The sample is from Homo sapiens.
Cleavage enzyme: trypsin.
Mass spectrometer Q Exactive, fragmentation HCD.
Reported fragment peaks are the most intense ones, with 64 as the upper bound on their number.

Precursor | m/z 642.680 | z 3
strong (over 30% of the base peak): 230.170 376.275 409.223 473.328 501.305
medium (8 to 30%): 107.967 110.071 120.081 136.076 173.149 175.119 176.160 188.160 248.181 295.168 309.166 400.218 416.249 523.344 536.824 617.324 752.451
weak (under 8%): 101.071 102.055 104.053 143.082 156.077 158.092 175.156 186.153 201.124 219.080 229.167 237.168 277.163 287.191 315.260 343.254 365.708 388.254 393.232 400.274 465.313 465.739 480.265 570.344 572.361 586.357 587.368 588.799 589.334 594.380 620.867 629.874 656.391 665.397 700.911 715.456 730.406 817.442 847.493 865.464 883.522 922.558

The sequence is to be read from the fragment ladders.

Precursor at m/z 642.680 and 3+, hence neutral mass 1925.018 Da.

Series: y; read from: C-terminus; start: water plus a proton (19.018):
y1 376.275: +357.257 = K(+229.16)
y2 473.328: +97.053 = P
y3 587.368: +114.040 = N
y5 865.464: +278.096 = a gap that fits D + Y, or F + M (order open)
Interval from the last y ion to the full peptide (MH+): 1060.56 = an unread stretch

b-ion series, N-terminus onward, starting at 1.007 (a proton):
b1 393.232: +392.225 = Y with the terminal +229.16
b2 480.265: +87.033 = S
b3 617.324: +137.059 = H
b4 730.406: +113.082 = L/I
b5 817.442: +87.036 = S

The complement of y 865.464 lies 244.13 from b 817.442: a gap that fits F + P, or L/I + M (order open)

These steps get as far as [TMT6plex]-YSHLS{244.13}{278.096}NPK[TMT6plex], leaving the gaps open. Read L as L or I.

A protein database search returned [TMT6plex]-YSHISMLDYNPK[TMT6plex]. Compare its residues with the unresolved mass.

244.13: ML, 244.125 by calculation
278.096: DY, 278.090 by calculation
Calculated mass 1925.012 Da; observed 1925.018 Da.

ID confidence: confident
Assigned peaks: {"104.05": "Imm-M", "110.07": "Imm-H", "136.08": "Imm-Y", "201.12": "int. IS", "219.08": "int. SM", "230.17": "whole tag", "237.17": "y2++", "309.17": "b3++", "365.71": "b4++", "376.28": "y1", "393.23": "b1", "400.22": "b5-H2O++", "409.22": "b5++", "465.74": "b6-H2O++", "473.33": "y2", "480.27": "b2", "570.34": "y3-NH3", "587.37": "y3", "588.80": "b8++", "589.33": "a3", "617.32": "b3", "730.41": "b4", "817.44": "b5", "865.46": "y5"}